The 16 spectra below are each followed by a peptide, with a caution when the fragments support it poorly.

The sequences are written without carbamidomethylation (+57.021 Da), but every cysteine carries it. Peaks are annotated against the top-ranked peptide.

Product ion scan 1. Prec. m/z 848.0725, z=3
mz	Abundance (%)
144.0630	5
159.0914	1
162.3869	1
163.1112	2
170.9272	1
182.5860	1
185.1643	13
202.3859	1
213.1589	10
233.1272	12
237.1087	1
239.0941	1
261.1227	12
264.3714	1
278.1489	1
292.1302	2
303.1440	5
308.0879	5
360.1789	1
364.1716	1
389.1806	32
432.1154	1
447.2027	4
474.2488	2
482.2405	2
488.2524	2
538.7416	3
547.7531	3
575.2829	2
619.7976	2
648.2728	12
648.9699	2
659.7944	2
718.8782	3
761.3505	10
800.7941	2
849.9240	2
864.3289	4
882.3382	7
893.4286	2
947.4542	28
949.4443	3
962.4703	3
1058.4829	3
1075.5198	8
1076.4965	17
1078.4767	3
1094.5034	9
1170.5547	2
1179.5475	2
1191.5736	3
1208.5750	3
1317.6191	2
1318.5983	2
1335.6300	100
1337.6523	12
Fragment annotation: no assignments
Proposed sequence: no peptide assigned

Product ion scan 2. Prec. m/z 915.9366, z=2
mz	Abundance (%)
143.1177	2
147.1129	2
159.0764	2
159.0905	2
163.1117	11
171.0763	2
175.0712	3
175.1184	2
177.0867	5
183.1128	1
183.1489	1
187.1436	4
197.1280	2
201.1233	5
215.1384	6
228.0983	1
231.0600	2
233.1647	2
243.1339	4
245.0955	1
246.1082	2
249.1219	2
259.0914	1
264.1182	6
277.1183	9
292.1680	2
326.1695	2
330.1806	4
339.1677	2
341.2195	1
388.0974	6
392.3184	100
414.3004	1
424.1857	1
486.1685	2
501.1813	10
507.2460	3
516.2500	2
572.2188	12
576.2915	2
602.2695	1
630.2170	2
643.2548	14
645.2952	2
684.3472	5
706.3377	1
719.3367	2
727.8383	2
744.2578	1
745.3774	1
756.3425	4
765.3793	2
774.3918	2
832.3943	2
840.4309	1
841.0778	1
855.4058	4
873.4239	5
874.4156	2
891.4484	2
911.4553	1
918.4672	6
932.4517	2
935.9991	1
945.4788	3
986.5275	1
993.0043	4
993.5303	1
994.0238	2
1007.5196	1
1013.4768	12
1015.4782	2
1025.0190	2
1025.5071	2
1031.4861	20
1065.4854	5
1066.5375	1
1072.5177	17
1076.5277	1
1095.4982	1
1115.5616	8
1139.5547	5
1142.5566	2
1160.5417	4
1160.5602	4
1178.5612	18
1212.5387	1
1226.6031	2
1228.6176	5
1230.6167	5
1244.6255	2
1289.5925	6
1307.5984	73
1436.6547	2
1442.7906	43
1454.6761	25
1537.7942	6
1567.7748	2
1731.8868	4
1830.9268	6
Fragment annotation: {"y2": 177.0867, "y3": 264.1182, "b2": 243.1339, "b5": 602.2695, "b7": 873.4239, "b9": 1031.4861, "b9^2": 516.2500, "b10": 1178.5612, "b11": 1307.5984, "b12": 1454.6761, "b12^2": 727.8383, "b13": 1567.7748, "y2-H2O": 159.0764, "y3-H2O": 246.1082, "b3-H2O": 326.1695, "b7-H2O": 855.4058, "b9-H2O": 1013.4768, "b9-H2O^2": 507.2460, "b10-H2O": 1160.5417, "b11-H2O": 1289.5925, "b11-H2O^2": 645.2952, "b12-H2O": 1436.6547, "b12-NH3^2": 719.3367, "a2": 215.1384, "internal FEF": 424.1857}
Proposed sequence: ELTEEK(me)ESAFEFLSSA (prob. 65%); else ELTEEKE(me)SAFEFLSSA (prob. 20%)
The site of the modification is ambiguous.

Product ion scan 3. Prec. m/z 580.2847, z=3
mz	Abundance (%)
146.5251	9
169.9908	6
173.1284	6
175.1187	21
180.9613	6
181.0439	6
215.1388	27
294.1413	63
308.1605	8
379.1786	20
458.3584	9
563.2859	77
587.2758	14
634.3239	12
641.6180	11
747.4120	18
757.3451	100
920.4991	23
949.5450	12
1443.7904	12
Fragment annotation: {"y1": 175.1187, "y5": 587.2758, "y5^2": 294.1413, "y7": 757.3451, "y7^2": 379.1786}
Proposed sequence: AGPVGP(ox)P(ox)GLGFP(ox)GP(ox)P(ox)GER (prob. 20%); else AGP(ox)VGPP(ox)GLGFP(ox)GP(ox)P(ox)GER (prob. 15%)
The site of the modification is ambiguous.

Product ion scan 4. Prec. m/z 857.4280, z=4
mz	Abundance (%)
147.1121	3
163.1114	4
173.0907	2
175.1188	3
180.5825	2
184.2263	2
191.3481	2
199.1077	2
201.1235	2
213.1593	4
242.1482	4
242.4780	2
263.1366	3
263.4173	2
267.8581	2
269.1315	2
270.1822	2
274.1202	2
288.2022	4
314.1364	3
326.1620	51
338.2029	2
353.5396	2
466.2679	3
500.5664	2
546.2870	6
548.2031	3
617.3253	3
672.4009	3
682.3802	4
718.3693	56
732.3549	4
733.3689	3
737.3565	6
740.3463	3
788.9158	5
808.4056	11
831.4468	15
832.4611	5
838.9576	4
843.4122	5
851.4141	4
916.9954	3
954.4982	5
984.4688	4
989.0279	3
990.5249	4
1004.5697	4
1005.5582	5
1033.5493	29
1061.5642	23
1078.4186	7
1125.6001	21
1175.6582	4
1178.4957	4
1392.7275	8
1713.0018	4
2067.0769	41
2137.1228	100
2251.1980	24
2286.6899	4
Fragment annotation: {"y1": 175.1188, "y2": 288.2022, "y4": 546.2870, "y5": 617.3253, "y6": 718.3693, "y7": 831.4468, "y12": 1392.7275, "y14^2": 788.9158, "y18^2": 1033.5493, "y19": 2137.1228, "y20^2": 1125.6001, "b10": 1078.4186, "b3-H2O": 314.1364, "internal TA": 173.0907, "internal VI": 213.1593, "internal LAG": 242.1482}
Proposed sequence: ETTDTDTADQVIASFK(fo)VLAGDKNFITAEELR (prob. 30%); else ETTDTDTADQVIAS(fo)FKVLAGDKNFITAEELR (prob. 5%)
The site of the modification is ambiguous.

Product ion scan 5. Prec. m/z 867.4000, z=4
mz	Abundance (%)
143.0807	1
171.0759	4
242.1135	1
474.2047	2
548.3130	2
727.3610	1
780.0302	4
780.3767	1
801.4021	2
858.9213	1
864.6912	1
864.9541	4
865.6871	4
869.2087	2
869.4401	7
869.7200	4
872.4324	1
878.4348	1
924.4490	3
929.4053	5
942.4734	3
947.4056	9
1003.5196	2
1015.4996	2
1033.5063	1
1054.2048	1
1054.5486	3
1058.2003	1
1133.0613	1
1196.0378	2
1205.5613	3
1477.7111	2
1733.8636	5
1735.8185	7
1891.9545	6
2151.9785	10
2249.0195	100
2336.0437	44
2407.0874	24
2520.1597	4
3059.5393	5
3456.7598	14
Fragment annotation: {"y15^2": 924.4490, "y18": 2151.9785, "y19": 2249.0195, "y20": 2336.0437, "y21": 2407.0874, "y22": 2520.1597, "b11": 947.4056, "b2-H2O": 171.0759, "b3-H2O": 242.1135, "b11-H2O": 929.4053}
Proposed sequence: TSAGSEGTGQALASPGSCLEEFRASPFLECHGR (prob. 60%)

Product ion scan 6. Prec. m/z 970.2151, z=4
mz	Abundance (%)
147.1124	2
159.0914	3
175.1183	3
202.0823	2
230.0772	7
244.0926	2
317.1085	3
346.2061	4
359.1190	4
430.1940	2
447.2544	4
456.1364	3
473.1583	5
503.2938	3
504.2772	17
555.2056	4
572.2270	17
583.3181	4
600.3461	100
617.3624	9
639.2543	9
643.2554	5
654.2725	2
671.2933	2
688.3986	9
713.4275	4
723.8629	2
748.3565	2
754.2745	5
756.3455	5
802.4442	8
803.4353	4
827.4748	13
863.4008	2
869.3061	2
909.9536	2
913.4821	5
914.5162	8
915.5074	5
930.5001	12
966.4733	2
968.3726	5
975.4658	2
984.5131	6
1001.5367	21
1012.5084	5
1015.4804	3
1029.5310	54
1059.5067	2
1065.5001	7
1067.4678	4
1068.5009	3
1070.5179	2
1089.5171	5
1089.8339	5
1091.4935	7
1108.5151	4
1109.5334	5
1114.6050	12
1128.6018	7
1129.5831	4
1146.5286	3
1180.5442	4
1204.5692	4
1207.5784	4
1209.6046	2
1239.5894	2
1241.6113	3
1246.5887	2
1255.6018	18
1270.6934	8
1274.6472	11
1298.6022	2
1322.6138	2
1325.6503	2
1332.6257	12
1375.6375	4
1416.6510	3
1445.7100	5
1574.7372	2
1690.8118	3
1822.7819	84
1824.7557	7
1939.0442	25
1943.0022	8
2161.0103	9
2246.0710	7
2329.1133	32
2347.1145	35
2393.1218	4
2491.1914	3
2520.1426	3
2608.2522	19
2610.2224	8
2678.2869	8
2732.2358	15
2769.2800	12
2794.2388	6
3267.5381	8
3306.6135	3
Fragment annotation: {"y1": 175.1183, "y4": 503.2938, "y5": 600.3461, "y6": 713.4275, "y7": 827.4748, "y8": 914.5162, "y9": 1029.5310, "y10": 1128.6018, "y28": 3306.6135, "b2": 230.0772, "b3": 359.1190, "b4": 473.1583, "b5": 572.2270, "b6": 671.2933, "b19^2": 1146.5286, "b21": 2520.1426, "b23^2": 1375.6375, "y5-NH3": 583.3181, "y9-NH3": 1012.5084, "b4-NH3": 456.1364, "b5-NH3": 555.2056, "b6-NH3": 654.2725, "b23-H2O": 2732.2358, "b24-NH3^2": 1416.6510, "a2": 202.0823, "internal N(deam)SN": 317.1085, "internal N(deam)SNI": 430.1940}
Proposed sequence: DNENVVNEYSSELEKHQLYIDETVN(deam)SNIPTNLR (prob. 90%)

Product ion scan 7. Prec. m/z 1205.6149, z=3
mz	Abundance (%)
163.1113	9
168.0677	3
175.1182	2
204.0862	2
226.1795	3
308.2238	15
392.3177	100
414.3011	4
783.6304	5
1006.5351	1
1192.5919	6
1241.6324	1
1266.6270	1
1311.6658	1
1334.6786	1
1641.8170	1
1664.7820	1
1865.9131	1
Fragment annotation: {"y1": 175.1182, "y9": 1006.5351, "y11": 1192.5919, "y15": 1664.7820, "b11": 1311.6658}
Proposed sequence: KVHWVYQLGEAGPAVLSIDEDIGEQFAAVSLDR as its M+2 isotope (prob. 50%); else KVHWVYQ(deam)LGEAGPAVLSIDEDIGEQFAAVSLDR as its M+1 isotope (prob. 10%)
The 1 Da shift has two readings: isotope or deamidation.

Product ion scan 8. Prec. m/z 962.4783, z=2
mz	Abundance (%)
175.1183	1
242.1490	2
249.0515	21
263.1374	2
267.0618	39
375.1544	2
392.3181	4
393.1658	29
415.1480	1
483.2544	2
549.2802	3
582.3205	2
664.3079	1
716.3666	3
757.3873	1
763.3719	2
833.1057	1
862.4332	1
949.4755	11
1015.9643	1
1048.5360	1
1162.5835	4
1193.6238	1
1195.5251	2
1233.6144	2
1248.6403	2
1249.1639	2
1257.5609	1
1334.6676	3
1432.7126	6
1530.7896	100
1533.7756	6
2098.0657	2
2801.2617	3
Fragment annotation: {"y1": 175.1183, "y6": 862.4332, "y8": 1048.5360, "b13": 1432.7126}
Proposed sequence: IADRGAEYVSARE(me)WMR (prob. 20%); else IADRGAEYVSAR(me)EWMR (prob. 15%)
The site of the modification is ambiguous.

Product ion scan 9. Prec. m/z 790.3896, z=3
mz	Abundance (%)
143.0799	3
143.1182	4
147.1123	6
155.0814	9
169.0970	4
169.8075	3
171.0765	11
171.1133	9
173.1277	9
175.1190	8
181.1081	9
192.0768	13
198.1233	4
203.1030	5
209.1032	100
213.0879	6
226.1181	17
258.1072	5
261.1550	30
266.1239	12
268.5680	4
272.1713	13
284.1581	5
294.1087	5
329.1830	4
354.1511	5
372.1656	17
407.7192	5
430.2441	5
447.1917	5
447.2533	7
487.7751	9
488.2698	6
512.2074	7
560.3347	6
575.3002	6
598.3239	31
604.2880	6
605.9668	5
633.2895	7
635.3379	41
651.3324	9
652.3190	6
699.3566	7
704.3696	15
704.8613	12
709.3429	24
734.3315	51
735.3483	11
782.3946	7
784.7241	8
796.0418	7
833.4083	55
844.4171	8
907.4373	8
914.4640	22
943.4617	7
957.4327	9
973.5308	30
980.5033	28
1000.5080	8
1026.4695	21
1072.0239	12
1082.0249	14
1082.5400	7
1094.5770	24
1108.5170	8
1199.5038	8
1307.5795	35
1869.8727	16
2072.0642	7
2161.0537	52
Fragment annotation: {"y1": 147.1123, "y2": 261.1550, "y4": 447.2533, "y5": 560.3347, "y9": 1094.5770, "y12^2": 704.8613, "y19": 2161.0537, "b2": 209.1032, "b3": 372.1656, "b6": 633.2895, "b7": 734.3315, "b8": 833.4083, "y19-H2O^2": 1072.0239, "b3-H2O": 354.1511, "a2": 181.1081, "p-NH3^3": 784.7241, "internal TVQ": 329.1830}
Proposed sequence: AHYGGFTVQNEAN(deam)KYQISVNK (prob. 70%); else AHYGGFTVQNEANKYQ(deam)ISVNK (prob. 15%); else AHYGGFTVQN(deam)EANKYQISVNK (prob. 5%)
The site of the modification is ambiguous.

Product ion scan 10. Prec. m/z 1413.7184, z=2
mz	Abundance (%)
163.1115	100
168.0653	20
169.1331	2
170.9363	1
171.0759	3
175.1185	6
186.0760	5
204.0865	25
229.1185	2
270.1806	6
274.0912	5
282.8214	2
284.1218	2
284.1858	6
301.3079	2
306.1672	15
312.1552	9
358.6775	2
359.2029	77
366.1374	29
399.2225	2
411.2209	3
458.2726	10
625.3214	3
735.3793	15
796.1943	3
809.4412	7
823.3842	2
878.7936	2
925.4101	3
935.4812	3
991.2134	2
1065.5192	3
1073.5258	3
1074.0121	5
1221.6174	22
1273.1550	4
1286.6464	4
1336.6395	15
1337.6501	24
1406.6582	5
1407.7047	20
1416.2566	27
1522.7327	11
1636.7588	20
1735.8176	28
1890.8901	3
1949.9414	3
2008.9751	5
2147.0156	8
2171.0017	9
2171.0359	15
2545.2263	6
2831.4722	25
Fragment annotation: {"y1": 175.1185, "y3": 359.2029, "y4": 458.2726, "y6": 735.3793, "y8": 935.4812, "y11": 1221.6174, "y12": 1336.6395, "y13": 1407.7047, "y15": 1636.7588, "y16": 1735.8176, "y18": 1949.9414, "y20^2": 1073.5258, "internal GLV": 270.1806, "internal PVD": 312.1552, "internal GLVE": 399.2225, "internal PVDV": 411.2209, "internal PVDVVD": 625.3214, "y12 M+1": 1337.6501}
Proposed sequence: GPKGLVEPVDVVDNADGTQTVNYVPSR (prob. 90%)

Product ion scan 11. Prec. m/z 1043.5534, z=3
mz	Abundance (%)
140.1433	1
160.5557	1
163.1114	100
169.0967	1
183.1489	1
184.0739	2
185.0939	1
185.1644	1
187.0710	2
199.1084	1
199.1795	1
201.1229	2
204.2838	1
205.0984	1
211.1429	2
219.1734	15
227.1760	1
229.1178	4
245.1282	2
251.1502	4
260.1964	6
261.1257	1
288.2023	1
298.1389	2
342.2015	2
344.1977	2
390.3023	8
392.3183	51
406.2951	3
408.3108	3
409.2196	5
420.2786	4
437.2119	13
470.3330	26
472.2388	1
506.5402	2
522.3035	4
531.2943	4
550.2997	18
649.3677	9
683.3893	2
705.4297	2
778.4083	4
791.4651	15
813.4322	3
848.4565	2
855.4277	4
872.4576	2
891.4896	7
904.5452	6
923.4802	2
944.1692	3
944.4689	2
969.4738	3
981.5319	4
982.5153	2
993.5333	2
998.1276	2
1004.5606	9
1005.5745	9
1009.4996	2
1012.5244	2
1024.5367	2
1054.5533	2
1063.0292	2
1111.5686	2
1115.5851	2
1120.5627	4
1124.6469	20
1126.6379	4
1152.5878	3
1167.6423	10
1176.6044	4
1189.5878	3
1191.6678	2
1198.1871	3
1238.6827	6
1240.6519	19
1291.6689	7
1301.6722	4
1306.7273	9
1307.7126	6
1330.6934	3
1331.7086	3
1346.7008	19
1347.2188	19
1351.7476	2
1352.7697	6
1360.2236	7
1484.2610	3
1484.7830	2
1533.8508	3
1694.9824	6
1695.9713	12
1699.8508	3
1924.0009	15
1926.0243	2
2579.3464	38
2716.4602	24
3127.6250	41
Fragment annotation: {"y2": 260.1964, "y4": 470.3330, "y7": 791.4651, "y8": 904.5452, "y12": 1306.7273, "y15": 1699.8508, "y18^2": 1063.0292, "y21^2": 1240.6519, "y22": 2579.3464, "y23^2": 1346.7008, "y25^3": 981.5319, "b2": 187.0710, "b4": 437.2119, "b5": 550.2997, "b6": 649.3677, "b7": 778.4083, "b8": 891.4896, "b9": 1004.5606, "b10": 1167.6423, "b11": 1330.6934, "b14^2": 855.4277, "b16^2": 969.4738, "a4": 409.2196, "a5": 522.3035, "internal LVE": 342.2015}
Proposed sequence: ADIHLVELLYYVEELDSSLISSFPLLK + a sodium ion in place of a proton (+21.982 Da) (site open) (prob. 90%)

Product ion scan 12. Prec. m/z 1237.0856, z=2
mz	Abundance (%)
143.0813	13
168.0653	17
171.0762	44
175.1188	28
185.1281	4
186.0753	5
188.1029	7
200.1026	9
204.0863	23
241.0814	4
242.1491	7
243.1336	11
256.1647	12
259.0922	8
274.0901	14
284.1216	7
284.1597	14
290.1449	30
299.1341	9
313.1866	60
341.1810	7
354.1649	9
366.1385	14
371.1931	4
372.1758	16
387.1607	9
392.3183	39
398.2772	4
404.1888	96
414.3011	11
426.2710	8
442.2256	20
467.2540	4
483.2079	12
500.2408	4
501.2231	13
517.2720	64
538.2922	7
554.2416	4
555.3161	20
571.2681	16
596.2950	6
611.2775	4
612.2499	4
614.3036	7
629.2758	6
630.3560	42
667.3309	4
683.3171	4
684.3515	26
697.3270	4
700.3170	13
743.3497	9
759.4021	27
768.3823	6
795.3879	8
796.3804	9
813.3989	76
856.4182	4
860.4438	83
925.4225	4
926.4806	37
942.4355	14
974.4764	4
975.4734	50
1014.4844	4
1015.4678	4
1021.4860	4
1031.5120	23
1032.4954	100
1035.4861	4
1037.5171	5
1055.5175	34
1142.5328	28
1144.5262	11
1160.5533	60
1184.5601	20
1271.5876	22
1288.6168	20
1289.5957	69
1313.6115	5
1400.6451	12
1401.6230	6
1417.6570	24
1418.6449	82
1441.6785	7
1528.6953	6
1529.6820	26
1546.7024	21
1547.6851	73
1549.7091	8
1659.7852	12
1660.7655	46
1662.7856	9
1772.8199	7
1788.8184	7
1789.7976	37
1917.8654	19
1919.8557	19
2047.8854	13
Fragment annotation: {"y1": 175.1188, "y2": 290.1449, "y3": 404.1888, "y4": 517.2720, "y5": 630.3560, "y6": 759.4021, "y7": 860.4438, "y8": 975.4734, "y9": 1032.4954, "y10": 1160.5533, "y11": 1289.5957, "y12": 1418.6449, "y13": 1547.6851, "y14": 1660.7655, "y15": 1789.7976, "y17": 2047.8854, "b2": 185.1281, "b3": 313.1866, "b4": 426.2710, "b5": 555.3161, "b6": 684.3515, "b7": 813.3989, "b8": 926.4806, "b9": 1055.5175, "b10": 1184.5601, "b11": 1313.6115, "b12": 1441.6785, "y3-NH3": 387.1607, "y4-NH3": 500.2408, "y9-H2O": 1014.4844, "y9-NH3": 1015.4678, "y10-H2O": 1142.5328, "y11-H2O": 1271.5876, "y12-NH3": 1401.6230, "y13-H2O": 1529.6820, "b5-NH3": 538.2922, "b6-NH3": 667.3309, "b7-H2O": 795.3879, "b9-H2O": 1037.5171, "a4": 398.2772, "internal AQ": 200.1026, "internal EE-H2O": 241.0814, "internal QL": 242.1491, "internal LE": 243.1336, "internal EE": 259.0922, "internal LEE-H2O": 354.1649, "internal QLE": 371.1931, "internal LEE": 372.1758, "internal AQLE": 442.2256}
Proposed sequence: IAQLEEELEEEQGN(deam)TELINDR (prob. 99%)

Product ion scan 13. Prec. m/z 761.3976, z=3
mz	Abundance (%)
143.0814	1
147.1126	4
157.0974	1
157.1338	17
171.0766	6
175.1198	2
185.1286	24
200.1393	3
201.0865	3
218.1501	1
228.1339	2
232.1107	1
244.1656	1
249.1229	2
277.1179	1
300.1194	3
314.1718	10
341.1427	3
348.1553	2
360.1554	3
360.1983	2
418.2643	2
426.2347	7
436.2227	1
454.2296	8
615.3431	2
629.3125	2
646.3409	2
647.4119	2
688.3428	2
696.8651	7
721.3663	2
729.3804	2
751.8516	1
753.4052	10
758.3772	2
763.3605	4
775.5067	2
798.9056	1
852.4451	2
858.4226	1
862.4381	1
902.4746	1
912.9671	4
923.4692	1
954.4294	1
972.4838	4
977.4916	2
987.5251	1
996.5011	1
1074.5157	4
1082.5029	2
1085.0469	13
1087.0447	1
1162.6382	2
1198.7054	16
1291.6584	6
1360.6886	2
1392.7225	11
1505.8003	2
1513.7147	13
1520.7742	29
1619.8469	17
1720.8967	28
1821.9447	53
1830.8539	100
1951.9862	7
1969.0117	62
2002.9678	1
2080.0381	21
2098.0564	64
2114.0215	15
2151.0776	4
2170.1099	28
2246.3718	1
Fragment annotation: {"y1": 147.1126, "y2": 218.1501, "y4": 418.2643, "y6": 647.4119, "y7": 775.5067, "y10": 1162.6382, "y11^2": 646.3409, "y12": 1392.7225, "y12^2": 696.8651, "y13": 1505.8003, "y13^2": 753.4052, "y14": 1619.8469, "y15": 1720.8967, "y16": 1821.9447, "y17": 1969.0117, "y18": 2098.0564, "y19^2": 1085.0469, "b2": 185.1286, "b3": 314.1718, "y2-H2O": 200.1393, "y12-NH3^2": 688.3428, "y15-NH3^2": 852.4451, "y16-H2O^2": 902.4746, "y18-H2O": 2080.0381, "y19-H2O": 2151.0776, "a2": 157.1338, "internal AE": 201.0865, "internal NL": 228.1339, "internal FT": 249.1229, "internal EF": 277.1179, "internal AEF": 348.1553}
Proposed sequence: IAEFTTNLTEEEEKSK(me)SLAK (prob. 85%)

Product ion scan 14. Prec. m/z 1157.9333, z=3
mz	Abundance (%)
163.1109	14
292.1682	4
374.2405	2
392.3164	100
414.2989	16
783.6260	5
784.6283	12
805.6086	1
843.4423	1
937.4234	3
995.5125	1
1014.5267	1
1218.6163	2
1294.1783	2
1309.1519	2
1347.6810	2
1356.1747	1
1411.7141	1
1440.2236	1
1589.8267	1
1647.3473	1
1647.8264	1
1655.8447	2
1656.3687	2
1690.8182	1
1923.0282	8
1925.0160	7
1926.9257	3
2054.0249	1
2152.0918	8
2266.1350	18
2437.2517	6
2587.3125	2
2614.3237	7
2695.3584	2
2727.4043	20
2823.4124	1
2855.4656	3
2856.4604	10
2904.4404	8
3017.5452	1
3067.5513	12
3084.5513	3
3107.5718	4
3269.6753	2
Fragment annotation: no assignments
Proposed sequence: unidentified

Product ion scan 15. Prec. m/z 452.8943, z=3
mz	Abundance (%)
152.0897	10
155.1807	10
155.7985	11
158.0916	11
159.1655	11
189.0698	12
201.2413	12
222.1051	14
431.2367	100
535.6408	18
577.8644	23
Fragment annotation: no assignments
Proposed sequence: unknown

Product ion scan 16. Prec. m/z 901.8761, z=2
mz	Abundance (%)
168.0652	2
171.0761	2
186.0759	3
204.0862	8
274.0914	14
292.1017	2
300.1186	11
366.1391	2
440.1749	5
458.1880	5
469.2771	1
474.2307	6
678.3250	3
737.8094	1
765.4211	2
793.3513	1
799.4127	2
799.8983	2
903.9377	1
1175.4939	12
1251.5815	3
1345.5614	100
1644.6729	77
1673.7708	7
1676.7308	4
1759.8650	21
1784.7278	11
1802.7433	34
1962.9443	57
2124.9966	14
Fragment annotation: {"y4": 474.2307, "y6": 678.3250, "y7": 793.3513, "y11": 1175.4939, "y13": 1345.5614, "y14^2": 737.8094, "y16": 1644.6729, "b5": 458.1880, "b5-H2O": 440.1749, "p": 1802.7433, "internal P(ox)G": 171.0761, "internal P(ox)GE": 300.1186}
Proposed sequence: GTP(ox)GEP(ox)GPP(ox)GDDGFP(ox)GER (prob. 35%)

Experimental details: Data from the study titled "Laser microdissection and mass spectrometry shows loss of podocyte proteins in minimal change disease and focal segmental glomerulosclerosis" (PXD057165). Species: Homo sapiens. Digestion: trypsin. Data acquired on Q Exactive.